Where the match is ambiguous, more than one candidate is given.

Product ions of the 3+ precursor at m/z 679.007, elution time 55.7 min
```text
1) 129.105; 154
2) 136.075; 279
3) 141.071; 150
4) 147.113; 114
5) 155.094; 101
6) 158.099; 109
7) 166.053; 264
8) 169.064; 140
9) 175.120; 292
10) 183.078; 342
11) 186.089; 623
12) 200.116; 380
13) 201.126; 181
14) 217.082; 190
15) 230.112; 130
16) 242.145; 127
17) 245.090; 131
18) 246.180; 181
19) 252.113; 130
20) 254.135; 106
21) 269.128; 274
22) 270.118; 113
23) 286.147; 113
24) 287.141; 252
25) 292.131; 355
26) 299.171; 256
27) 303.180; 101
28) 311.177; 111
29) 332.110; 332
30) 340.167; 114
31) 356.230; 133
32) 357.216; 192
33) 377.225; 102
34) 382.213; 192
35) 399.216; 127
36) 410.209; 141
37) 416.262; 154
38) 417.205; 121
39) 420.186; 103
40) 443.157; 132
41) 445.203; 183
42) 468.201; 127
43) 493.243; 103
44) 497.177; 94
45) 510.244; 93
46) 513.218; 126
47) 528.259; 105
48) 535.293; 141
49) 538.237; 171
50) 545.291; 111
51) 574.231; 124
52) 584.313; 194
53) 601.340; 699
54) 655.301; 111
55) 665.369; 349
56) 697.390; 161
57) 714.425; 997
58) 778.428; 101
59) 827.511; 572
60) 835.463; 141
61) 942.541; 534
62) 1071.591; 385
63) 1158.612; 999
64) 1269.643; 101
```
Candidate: ANVGSDEAGGITQGIGAYQVK
Chance of being right: 90%
Chemical formula: C86H139N25O32; Calculated monoisotopic mass: 2034.0018 Da; Bond coverage: 5 of 20; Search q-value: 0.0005; Taxon: Corynebacterium glutamicum; Measured neutral mass: 2033.999 Da; Stretches of unproven order: A1-N2, V3-Q13, G14-I15, G16-Q19
Fragment ions: b2 at 186.089; y6 at 665.369; Y immonium at 136.075; y3-NH3 at 357.216; y2 at 246.180; y8 at 835.463; y3-H2O at 356.230; y1 at 147.113

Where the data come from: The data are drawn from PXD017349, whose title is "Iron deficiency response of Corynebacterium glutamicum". The sample was obtained from Corynebacterium glutamicum ATCC 13032. The sample: strain: ATCC 13032; genotype: wild type; material: cells; medium: glucose minimal medium; time: late exponential phase; treatment: regular iron; dose: 36 µM iron. The proteins had been digested by trypsin. Measurements were performed with TripleTOF 6600 as the instrument.